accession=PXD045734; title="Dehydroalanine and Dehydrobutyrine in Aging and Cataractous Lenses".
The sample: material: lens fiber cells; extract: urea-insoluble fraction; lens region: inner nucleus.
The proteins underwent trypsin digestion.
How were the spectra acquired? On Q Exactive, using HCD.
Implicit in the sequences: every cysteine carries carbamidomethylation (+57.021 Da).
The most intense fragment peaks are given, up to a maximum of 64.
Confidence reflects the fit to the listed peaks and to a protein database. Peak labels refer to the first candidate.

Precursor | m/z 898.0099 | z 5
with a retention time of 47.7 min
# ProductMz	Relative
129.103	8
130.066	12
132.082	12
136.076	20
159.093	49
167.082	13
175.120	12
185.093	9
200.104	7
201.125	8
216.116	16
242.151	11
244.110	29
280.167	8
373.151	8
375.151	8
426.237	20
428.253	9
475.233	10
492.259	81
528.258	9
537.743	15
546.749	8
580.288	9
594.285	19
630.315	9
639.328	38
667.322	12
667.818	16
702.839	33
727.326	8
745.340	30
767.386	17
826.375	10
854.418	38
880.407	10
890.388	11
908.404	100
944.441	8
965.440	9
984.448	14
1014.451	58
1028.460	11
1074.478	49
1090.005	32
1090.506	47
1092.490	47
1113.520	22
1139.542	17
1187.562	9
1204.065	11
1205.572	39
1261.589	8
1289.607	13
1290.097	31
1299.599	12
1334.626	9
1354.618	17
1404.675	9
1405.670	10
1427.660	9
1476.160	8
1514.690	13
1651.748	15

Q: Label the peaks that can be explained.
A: 175.120 is y1 +R, 492.259 is y4 +PGY, 639.328 is y5 +F, 767.386 is y6 +Q, 854.418 is y7 +S, 1014.451 is y8 +C, 1113.520 is y9 +V, 1299.599 is y10 +W, 1427.660 is y12 +GA, 1514.690 is y13 +S, 1651.748 is y14 +H, 826.375 is y14^2+, 944.441 is y16^2+ +HV, 1090.005 is y19^2+ +GSF, 1139.542 is y20^2+ +V, 1204.065 is y21^2+ +E, 1290.097 is y23^2+ +GN[Deamidated], 1354.618 is y24^2+ +E, 965.440 is y25^3+ +W, 1476.160 is y26^2+ +G, 984.448 is y26^3+, 428.253 is b4, 630.315 is b6 +SD, 745.340 is b7 +D, 908.404 is b8 +Y, 1092.490 is b10 +PS, 546.749 is b10^2+, 1205.572 is b11 +L, 667.322 is b12^2+ +Q, 1404.675 is b13 +A, 702.839 is b13^2+, 475.233 is y4-17, 727.326 is b7-18, 890.388 is b8-18, 1074.478 is b10-18, 537.743 is b10-18^2+, 1187.562 is b11-18, 594.285 is b11-18^2+, 880.407 is a8, 167.082 is int PS-18, 185.093 is int PS, 200.104 is int QA, 201.125 is int LS, 216.116 is int GW-28, 242.151 is int LQ, 244.110 is int GW, 373.151 is int GWE, 375.151 is int MGW, 426.237 is int PSLQ, 136.076 is immonium Y, 159.093 is immonium W, 667.818 is b12^2+ isotope, 1090.506 is y19^2+ isotope, 1405.670 is b13 isotope

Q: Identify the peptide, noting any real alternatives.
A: KGELSDDYPSLQAMGWEGN[Deamidated]EVGSFHVHSGAWVCSQFPGYR - 0.90

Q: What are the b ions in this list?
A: b4, b6, b7, b8, b10, b11, b12 and b13.

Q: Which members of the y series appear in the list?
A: y1, y4, y5, y6, y7, y8, y9, y10, y12, y13, y14, y16, y19, y20, y21, y23, y24, y25 and y26.

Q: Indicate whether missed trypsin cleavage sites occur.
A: Count: 1. Location: after K1.